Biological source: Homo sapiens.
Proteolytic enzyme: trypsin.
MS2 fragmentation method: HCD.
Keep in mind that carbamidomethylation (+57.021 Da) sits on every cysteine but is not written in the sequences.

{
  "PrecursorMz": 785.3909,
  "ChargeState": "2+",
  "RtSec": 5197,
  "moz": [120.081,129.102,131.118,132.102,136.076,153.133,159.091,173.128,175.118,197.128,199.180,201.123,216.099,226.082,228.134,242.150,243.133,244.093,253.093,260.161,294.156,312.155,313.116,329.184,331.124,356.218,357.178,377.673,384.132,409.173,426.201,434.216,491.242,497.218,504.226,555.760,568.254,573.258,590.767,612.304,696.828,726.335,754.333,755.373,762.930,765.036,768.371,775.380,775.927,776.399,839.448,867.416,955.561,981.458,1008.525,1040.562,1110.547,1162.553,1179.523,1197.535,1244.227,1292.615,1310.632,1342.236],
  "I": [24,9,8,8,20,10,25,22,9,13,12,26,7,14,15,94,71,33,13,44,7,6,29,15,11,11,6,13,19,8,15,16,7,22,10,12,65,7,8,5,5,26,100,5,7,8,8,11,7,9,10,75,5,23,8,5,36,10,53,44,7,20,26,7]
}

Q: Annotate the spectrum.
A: 132.102 (y1 +L); 260.161 (y2 +Q); 253.093 (b2 +HD); 384.132 (b3 +M); 497.218 (b4 +L); 568.254 (b5 +A); 754.333 (b6 +W); 377.673 (b6^2+); 867.416 (b7 +I); 434.216 (b7^2+); 981.458 (b8 +N); 491.242 (b8^2+); 555.760 (b9^2+ +E); 1197.535 (b10 +S); 1310.632 (b11 +L); 242.150 (y2-18); 243.133 (y2-17); 356.218 (y3-17); 1179.523 (b10-18); 590.767 (b10-17^2+); 1292.615 (b11-18); 726.335 (a6); 776.399 (precursor-18^2+); 173.128 (internal-SL-28); 201.123 (internal-SL); 216.099 (internal-NE-28); 226.082 (internal-NE-18); 228.134 (internal-IN); 244.093 (internal-NE); 313.116 (internal-NES-18); 329.184 (internal-SLQ); 331.124 (internal-NES); 357.178 (internal-INE); 159.091 (imm(W))

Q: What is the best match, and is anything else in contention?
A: HDMLAWINESLQL (confidence 99%)

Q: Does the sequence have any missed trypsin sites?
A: No, none.

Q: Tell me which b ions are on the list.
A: b2, b3, b4, b5, b6, b7, b8, b9, b10 and b11.